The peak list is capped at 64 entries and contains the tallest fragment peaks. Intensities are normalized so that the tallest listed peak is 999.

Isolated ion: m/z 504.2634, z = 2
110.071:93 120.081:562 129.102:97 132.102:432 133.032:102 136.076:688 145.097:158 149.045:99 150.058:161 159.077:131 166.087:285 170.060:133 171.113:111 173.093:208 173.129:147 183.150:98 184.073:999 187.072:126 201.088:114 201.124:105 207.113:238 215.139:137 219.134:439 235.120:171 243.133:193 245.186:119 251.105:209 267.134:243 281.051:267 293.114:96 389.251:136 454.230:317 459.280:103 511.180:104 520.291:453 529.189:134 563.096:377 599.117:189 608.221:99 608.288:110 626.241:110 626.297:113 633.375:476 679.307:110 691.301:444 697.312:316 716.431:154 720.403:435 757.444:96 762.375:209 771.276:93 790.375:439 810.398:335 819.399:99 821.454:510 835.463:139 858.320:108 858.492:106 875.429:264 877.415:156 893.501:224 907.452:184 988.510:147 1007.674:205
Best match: GETSLMRTL, probability 99%
Modified residues: none
Share of listed intensity explained: 20%
Species: Homo sapiens
Neutral mass: 1006.512 Da
Matched peaks: y(1) 132.102; y(3) 389.251; y(4) 520.291; y(5) 633.375; y(6) 720.403; y(7) 821.454; b(2) 187.072; y(2)-H2O 215.139; a(2) 159.077

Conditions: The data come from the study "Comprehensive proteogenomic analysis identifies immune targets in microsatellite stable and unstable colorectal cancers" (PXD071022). Taxonomy: Homo sapiens. Sample details: material: primary tumor tissue (large intestine); clinical group: colorectal adenocarcinoma; extract: HLA class I peptides (W6/32 immunoprecipitation). The analysis was done without digesting the sample with a protease. The measurements were made on Orbitrap Ascend.